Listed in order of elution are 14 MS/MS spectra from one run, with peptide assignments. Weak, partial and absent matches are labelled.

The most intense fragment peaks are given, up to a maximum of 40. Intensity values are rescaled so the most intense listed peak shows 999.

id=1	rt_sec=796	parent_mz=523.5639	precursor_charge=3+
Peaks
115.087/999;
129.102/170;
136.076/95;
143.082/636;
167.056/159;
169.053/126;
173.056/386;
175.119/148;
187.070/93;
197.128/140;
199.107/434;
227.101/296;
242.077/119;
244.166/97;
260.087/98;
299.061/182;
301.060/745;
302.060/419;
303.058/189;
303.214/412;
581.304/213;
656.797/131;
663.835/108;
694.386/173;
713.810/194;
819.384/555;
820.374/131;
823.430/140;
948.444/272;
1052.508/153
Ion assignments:
| m/z | ion |
|---|---|
| 303.214 | y2 +RK |
| 581.304 | y4 +YD |
| 694.386 | y5 +I |
| 823.430 | y6 +E |
| 1052.508 | y9 +GGD |
| 713.810 | y13++ |
| 143.082 | b2 +AA |
| 129.102 | y1-H2O |
| 115.087 | a2 |
| 242.077 | internal DGS-H2O |
| 260.087 | internal DGS |
| 136.076 | imm(Y) |
Sequences that fit:
- AADGSDGGDEIYDRK (highly likely)
Modified residues: none | Formula: C63H97N19O28 | Mass error: -3.3 ppm | Protein match: Glycosyltransferase family 1 protein (CCNA_03922, A0A0H3J1H3) | Protein positions: 9-23 | Organism: Caulobacter vibrioides

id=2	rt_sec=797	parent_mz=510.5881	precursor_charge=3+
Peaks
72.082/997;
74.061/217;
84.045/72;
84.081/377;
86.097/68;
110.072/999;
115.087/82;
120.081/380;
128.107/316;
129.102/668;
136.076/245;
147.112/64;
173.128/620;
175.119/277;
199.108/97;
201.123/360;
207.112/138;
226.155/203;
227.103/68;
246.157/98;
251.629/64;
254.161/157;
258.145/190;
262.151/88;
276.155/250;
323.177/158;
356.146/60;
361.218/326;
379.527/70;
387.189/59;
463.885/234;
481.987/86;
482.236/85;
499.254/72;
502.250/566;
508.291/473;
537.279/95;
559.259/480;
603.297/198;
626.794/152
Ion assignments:
| m/z | ion |
|---|---|
| 147.112 | y1 +K |
| 74.061 | y1++ |
| 276.155 | y2 +E |
| 502.250 | y4 +PE |
| 251.629 | y4++ |
| 603.297 | y5 +T |
| 201.123 | b2 +VT |
| 129.102 | y1-H2O |
| 258.145 | y2-H2O |
| 387.189 | y3-H2O |
| 173.128 | a2 |
| 356.146 | internal PEE |
| 499.254 | internal PKGES |
| 72.082 | imm(V) |
| 84.045 | imm(E-H2O) |
| 84.081 | imm(K-NH3) |
Sequences that fit:
- VTPKGESPMTPEEK (highly likely)
Modified residues: none | Formula: C65H108N16O24S | Mass error: -1.2 ppm | Protein match: DNA-directed RNA polymerase subunit beta (rpoB, B8GZW7) | Protein positions: 893-906 | Organism: Caulobacter vibrioides

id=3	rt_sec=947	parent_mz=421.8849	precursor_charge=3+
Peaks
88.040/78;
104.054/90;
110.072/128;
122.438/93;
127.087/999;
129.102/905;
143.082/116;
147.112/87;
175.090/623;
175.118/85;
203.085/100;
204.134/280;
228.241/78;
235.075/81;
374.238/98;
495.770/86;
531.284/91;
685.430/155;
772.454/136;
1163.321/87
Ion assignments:
| m/z | ion |
|---|---|
| 147.112 | y1 +K |
| 685.430 | y6 |
| 772.454 | y7 +S |
| 495.770 | y9++ +AM[+15.9949] |
| 531.284 | y10++ +A |
| 203.085 | b2 +AM |
| 129.102 | y1-H2O |
| 175.090 | a2 |
| 104.054 | imm(M) |
Sequences that fit:
- AMAAM[+15.9949]SPAELKK (highly likely)
Modified residues: oxidation on M5 | Formula: C53H94N14O17S2 | Mass error: -2.7 ppm | Protein match: Acetyl-coenzyme A carboxylase carboxyl transferase subunit alpha (accA, B8H2N7) | Protein positions: 294-305 | Organism: Caulobacter vibrioides

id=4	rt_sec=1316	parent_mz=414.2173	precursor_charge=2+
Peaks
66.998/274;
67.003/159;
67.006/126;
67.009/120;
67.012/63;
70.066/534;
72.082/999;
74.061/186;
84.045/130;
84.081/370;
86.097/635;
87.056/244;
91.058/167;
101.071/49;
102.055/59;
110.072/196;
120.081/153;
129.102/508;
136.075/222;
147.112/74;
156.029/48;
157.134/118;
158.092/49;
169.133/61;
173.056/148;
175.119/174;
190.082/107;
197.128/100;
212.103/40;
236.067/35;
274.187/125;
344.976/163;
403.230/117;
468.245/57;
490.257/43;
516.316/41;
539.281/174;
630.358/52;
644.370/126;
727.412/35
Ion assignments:
| m/z | ion |
|---|---|
| 190.082 | y2 +NG |
| 468.245 | b4 |
| 539.281 | b5 +A |
| 173.056 | y2-NH3 |
| 84.045 | a1 |
| 197.128 | a2 |
| 72.082 | imm(V) |
| 84.081 | imm(K-NH3) |
| 86.097 | imm(L/I) |
| 87.056 | imm(N) |
| 101.071 | imm(Q) |
Sequences that fit:
- [-17.0265]-QLKDAVNG (highly likely)
Modified residues: cyclisation to pyroglutamate on the N-terminus | Formula: C35H58N10O13 | Mass error: +1.9 ppm | Protein match: DNA-binding protein HU (CCNA_02416, A0A0H3CAE3) | Protein positions: 85-92 | Organism: Caulobacter vibrioides

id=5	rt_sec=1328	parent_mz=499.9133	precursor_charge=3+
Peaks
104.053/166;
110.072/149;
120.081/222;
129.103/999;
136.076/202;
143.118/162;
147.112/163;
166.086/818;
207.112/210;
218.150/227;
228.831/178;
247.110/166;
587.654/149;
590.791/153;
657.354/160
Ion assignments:
| m/z | ion |
|---|---|
| 147.112 | y1 +K |
| 218.150 | y2 +A |
| 590.791 | y11++ |
| 247.110 | b2 +VM[+15.9949] |
| 129.103 | y1-H2O |
| 104.053 | imm(M) |
| 120.081 | imm(F) |
Sequences that fit:
- VM[+15.9949]AGLDKEFSGEAK (highly likely)
Modified residues: oxidation on M2 | Formula: C64H104N16O23S | Mass error: -0.0 ppm | Protein match: Energy-dependent translational throttle protein EttA (ettA, A0A0H3CA59) | Protein positions: 52-65 | Organism: Caulobacter vibrioides

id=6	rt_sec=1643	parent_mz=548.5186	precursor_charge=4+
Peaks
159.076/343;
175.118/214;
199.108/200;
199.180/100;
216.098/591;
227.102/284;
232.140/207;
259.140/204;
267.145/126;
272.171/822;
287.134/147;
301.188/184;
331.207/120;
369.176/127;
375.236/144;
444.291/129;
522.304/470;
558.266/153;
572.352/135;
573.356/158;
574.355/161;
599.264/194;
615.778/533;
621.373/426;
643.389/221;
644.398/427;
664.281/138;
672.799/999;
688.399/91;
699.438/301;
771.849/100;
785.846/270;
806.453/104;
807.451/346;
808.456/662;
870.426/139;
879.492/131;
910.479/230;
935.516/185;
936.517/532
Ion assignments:
| m/z | ion |
|---|---|
| 175.118 | y1 +R |
| 375.236 | y3 +VT |
| 522.304 | y4 +F |
| 621.373 | y5 +V |
| 558.266 | b9++ |
| 615.778 | b10++ +D |
| 672.799 | b11++ +N |
| 785.846 | b13++ +PE |
| 259.140 | y2-NH3 |
| 664.281 | b11-NH3++ |
Sequences that fit:
- RFEEQGRPDDNPEVFVTR (highly likely)
Modified residues: none | Formula: C94H143N29O32 | Mass error: -0.0 ppm | Protein match: Adenylate kinase (adk, B8H4F5) | Protein positions: 127-144 | Organism: Caulobacter vibrioides

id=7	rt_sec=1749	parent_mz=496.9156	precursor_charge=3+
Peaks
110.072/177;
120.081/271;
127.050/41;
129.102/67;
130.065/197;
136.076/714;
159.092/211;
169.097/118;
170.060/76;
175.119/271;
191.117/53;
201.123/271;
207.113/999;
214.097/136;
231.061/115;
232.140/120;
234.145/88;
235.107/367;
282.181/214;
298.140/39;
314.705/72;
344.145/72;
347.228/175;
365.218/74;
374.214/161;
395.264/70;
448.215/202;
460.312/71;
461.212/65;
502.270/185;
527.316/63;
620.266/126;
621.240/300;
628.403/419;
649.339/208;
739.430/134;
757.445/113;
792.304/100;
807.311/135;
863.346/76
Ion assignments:
| m/z | ion |
|---|---|
| 175.119 | y1 +R |
| 448.215 | y4 +SAD |
| 620.266 | y6 +GD |
| 792.304 | y8 +GD |
| 863.346 | y9 +A |
| 527.316 | b5 |
Sequences that fit:
- LTIQAVAGDGDSADR (highly likely)
Modified residues: none | Formula: C60H101N19O25 | Mass error: +2.3 ppm | Protein match: Translation initiation factor IF-2 (infB, Q9AC25) | Protein positions: 380-394 | Organism: Caulobacter vibrioides
Likely interfering peptide: AYEPAILSK, 2+, precursor 496.28. Ions: y2 234.145, b2 235.107, y3 347.228, y4 460.312, y6 628.403, y7 757.445

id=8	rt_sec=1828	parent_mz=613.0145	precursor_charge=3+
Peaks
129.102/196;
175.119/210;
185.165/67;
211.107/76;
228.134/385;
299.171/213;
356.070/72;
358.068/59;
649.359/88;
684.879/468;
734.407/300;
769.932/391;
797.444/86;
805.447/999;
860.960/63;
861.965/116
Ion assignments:
| m/z | ion |
|---|---|
| 175.119 | y1 +R |
| 649.359 | y11++ |
| 684.879 | y12++ +A |
| 734.407 | y13++ +V |
| 769.932 | y14++ +A |
| 805.447 | y15++ +A |
| 228.134 | b2 +VQ |
| 299.171 | b3 +A |
| 860.960 | y16-NH3++ |
| 211.107 | b2-NH3 |
Sequences that fit:
- VQAAVAALHYRPNISAR (highly likely)
Modified residues: none | Formula: C81H133N27O22 | Mass error: +5.3 ppm | Protein match: LacI-family transcriptional regulator (CCNA_02132, A0A0H3C9V7) | Protein positions: 39-55 | Organism: Caulobacter vibrioides

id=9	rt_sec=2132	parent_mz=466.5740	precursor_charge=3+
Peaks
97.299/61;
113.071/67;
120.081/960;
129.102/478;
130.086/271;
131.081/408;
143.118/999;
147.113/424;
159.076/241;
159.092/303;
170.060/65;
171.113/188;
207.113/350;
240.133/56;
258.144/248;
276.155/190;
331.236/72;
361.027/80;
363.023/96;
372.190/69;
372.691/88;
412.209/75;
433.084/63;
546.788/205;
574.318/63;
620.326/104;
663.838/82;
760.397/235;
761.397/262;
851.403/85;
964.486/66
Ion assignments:
| m/z | ion |
|---|---|
| 147.113 | y1 +K |
| 276.155 | y2 +E |
| 546.788 | y9++ |
| 620.326 | y10++ +F |
| 663.838 | y11++ +S |
| 159.076 | b2 +AS |
| 129.102 | y1-H2O |
| 130.086 | y1-NH3 |
| 258.144 | y2-H2O |
| 131.081 | a2 |
| 120.081 | imm(F) |
Sequences that fit:
- ASFGDDRIFIEK (highly likely)
Modified residues: none | Formula: C63H96N16O20 | Mass error: +1.1 ppm | Protein match: propionyl-CoA carboxylase (CCNA_02261, A0A0H3CA85) | Protein positions: 190-201 | Organism: Caulobacter vibrioides

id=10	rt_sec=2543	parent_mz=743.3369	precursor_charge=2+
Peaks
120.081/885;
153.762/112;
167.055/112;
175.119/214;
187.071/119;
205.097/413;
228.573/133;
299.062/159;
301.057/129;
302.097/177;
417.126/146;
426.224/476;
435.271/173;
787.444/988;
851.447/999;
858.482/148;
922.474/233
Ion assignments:
| m/z | ion |
|---|---|
| 175.119 | y1 +R |
| 435.271 | y3 +FI |
| 851.447 | y7 |
| 426.224 | y7++ |
| 922.474 | y8 +A |
| 205.097 | b2 +FG |
| 787.444 | y7-CH4SO |
| 858.482 | y8-CH4SO |
| 187.071 | internal GE |
| 302.097 | internal GED |
| 417.126 | internal GEDD |
| 120.081 | imm(F) |
Sequences that fit:
- FGEDDAPM[+15.9949]TAFIR (highly likely)
Modified residues: oxidation on M8 | Formula: C65H96N16O22S | Mass error: -0.9 ppm | Protein match: 30S ribosomal protein S1 (CCNA_03702, A0A0H3CCW5) | Protein positions: 478-490 | Organism: Caulobacter vibrioides

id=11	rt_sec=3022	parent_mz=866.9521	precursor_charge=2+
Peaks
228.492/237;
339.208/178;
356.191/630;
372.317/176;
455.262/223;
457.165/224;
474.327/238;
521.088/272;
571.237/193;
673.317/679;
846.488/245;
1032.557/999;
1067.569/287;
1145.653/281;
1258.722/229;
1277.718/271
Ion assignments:
| m/z | ion |
|---|---|
| 474.327 | y4 |
| 846.488 | y8 |
| 1032.557 | y10 +AD |
| 1145.653 | y11 +L |
| 1258.722 | y12 +L |
| 457.165 | b5-H2O |
| 571.237 | b6-NH3 |
Sequences that fit:
- DSNGTLLADGDTVTLIK (highly likely)
Modified residues: none | Formula: C73H125N19O29 | Mass error: +0.3 ppm | Protein match: Alkylphosphonate utilization operon protein PhnA (CCNA_03100, A0A0H3CBE6) | Protein positions: 7-23 | Organism: Caulobacter vibrioides

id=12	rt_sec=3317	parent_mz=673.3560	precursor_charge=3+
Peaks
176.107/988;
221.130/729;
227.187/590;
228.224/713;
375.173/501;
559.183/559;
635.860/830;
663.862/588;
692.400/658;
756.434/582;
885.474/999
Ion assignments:
| m/z | ion |
|---|---|
| 635.860 | y12++ |
| 692.400 | y13++ +I |
| 756.434 | y14++ +Q |
| 885.474 | y16++ +EE |
| 221.130 | a2 |
Sequences that fit:
- FTEEQIIGILRENEAGAK (about even)

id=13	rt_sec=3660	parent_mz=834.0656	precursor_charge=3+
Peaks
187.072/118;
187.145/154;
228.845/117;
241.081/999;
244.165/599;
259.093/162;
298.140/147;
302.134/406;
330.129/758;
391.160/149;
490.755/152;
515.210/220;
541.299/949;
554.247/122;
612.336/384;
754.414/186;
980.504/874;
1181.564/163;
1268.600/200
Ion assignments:
| m/z | ion |
|---|---|
| 244.165 | y2 +PK |
| 541.299 | y5 +PAE |
| 612.336 | y6 +A |
| 754.414 | y8 +AA |
| 980.504 | y10 +PE |
| 490.755 | y10++ |
| 1268.600 | y13 +SSN |
| 259.093 | b2 +[+42.0106]-TD |
| 330.129 | b3 +A |
| 515.210 | b5 +QG |
| 241.081 | b2-H2O |
| 302.134 | a3 |
| 187.072 | internal DA |
| 298.140 | internal PEA |
| 391.160 | internal GFDA |
Sequences that fit:
- [+42.0106]-TDAQGFDALASLSSNPEAAAPAEPK (highly likely)
Modified residues: acetylation on the N-terminus | Formula: C107H166N28O41 | Mass error: -0.6 ppm | Protein match: Small ribosomal subunit protein uS9 (rpsI, B8H554) | Protein positions: 2-26 | Organism: Caulobacter vibrioides

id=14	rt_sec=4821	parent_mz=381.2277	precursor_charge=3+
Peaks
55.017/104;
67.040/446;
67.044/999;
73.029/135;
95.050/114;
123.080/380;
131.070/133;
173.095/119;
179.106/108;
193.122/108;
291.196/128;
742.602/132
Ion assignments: no ion series assigned
Sequences that fit:
- ISGSVLANPKR (about even)

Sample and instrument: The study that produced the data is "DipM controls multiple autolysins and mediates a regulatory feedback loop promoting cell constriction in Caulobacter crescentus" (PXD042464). The sample was prepared from Caulobacter vibrioides. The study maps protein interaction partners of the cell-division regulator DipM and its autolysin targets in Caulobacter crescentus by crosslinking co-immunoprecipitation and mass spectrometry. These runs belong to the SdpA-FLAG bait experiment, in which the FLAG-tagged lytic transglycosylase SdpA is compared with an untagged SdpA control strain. Sample conditions: strain: NA1000 derivative; material: cells; extract: anti-FLAG co-immunoprecipitation after formaldehyde crosslinking. The digest was prepared with trypsin. The measurements used Q Exactive Plus as the mass spectrometer and HCD for fragmentation.